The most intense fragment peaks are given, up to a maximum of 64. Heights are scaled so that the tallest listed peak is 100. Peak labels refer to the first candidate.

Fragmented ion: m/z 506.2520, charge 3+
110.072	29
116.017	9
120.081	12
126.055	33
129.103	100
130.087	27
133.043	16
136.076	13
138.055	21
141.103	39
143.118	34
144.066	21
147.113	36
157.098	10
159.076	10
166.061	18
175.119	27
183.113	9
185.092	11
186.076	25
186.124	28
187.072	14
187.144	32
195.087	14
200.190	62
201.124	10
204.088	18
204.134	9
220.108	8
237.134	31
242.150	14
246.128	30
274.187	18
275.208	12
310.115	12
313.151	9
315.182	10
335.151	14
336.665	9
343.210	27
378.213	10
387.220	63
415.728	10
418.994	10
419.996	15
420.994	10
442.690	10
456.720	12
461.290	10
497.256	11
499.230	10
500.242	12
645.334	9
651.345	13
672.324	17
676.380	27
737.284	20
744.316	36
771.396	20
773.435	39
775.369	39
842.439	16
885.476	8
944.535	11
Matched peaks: 129.103 [y1-H2O] | 130.087 [y1-NH3] | 147.113 [y1] | 186.124 [b1] | 275.208 [y2] | 313.151 [internal PSQ] | 378.213 [y6-H2O(2+)] | 387.220 [y6(2+)] | 461.290 [y3] | 499.230 [internal PSQW] | 500.242 [b5] | 676.380 [y5] | 744.316 [b7] | 773.435 [y6]
Best hit: [Carbamidomethyl]-KAGEGEDPSQWKK
How sure: uncertain, 40%
Other possibilities: KAGE[Carbamidomethyl]GEDPSQWKK (outside chance, 20%); K[Carbamidomethyl]AGEGEDPSQWKK (outside chance, 10%); KAGEGED[Carbamidomethyl]PSQWKK (outside chance, 10%)
These differ only in where the modification sits.
Observed mass: 1515.734 Da

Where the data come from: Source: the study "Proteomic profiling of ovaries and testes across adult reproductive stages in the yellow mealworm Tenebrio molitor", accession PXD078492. The biological source of the sample is Tenebrio molitor. Gonad proteins digested to peptides; EASY-nLC 1200 with C18 trap and 15 cm analytical column, 120-min gradient, Q Exactive HF, data-dependent acquisition. enzyme=trypsin. Mass spectrometer: Q Exactive HF. Fragmentation method: HCD.